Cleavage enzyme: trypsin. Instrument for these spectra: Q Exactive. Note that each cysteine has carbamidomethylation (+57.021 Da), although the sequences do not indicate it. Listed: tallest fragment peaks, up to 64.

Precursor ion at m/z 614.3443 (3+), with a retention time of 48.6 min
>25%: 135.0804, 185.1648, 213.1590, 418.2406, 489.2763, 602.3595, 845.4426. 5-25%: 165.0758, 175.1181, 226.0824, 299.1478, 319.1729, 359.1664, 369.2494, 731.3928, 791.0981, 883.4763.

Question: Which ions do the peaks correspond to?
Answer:
- y1 +R, 175.1181
- y3 +SG, 319.1729
- y4 +V, 418.2406
- y5 +A, 489.2763
- y6 +I, 602.3595
- y7 +E, 731.3928
- y8 +N, 845.4426
- b2 +VI, 213.1590
- b10, 883.4763
- a2, 185.1648

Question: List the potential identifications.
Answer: VILGVGSGEALNEIAVSGR, 99%

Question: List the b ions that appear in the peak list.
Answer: b2 and b10.

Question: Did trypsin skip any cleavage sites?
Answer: None.